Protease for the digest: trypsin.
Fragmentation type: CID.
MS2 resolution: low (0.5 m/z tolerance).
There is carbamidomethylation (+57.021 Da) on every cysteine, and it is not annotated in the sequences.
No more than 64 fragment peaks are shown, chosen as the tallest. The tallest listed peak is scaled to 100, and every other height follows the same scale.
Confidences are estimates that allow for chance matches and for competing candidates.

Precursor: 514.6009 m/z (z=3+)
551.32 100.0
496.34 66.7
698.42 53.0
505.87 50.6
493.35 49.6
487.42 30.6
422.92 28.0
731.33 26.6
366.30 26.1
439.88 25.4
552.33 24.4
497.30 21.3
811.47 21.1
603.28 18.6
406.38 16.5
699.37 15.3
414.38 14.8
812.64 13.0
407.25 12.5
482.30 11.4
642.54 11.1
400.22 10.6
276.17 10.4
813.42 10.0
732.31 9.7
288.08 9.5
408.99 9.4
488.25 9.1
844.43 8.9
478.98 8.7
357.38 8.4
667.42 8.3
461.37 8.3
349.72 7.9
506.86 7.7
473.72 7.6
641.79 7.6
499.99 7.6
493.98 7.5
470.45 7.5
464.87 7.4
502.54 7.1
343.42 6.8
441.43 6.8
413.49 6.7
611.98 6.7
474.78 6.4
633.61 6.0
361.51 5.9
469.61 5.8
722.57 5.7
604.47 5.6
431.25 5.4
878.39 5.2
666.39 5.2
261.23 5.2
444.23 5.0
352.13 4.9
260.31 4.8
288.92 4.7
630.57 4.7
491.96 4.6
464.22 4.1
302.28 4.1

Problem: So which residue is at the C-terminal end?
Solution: Lysine (K)

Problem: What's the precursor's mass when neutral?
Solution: Take the m/z, subtract 1.00728, multiply what remains by 3, and you get 1540.781 Da.

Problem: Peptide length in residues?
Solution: Residues: 13.

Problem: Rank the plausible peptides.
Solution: GREPYQIM(+15.99)PGHIK (very strong, 99%)

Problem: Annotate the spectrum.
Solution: 260.31 y2, 276.17 y5^2, 349.72 y6^2, 357.38 b6-H2O^2, 366.30 b6^2, 406.38 y7^2, 422.92 b7^2, 470.45 y8^2, 487.42 b8-H2O^2, 496.34 b8^2, 551.32 y5, 552.33 y5 iso1, 603.28 b5, 604.47 b5 iso1, 641.79 b11^2, 698.42 y6 or b12^2, 731.33 b6, 732.31 b6 iso1, 811.47 y7, 812.64 y7 iso1, 844.43 b7

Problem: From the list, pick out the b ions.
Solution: b5, b6, b7, b8 and b11.

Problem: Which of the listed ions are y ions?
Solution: y2, y5, y6, y7 and y8.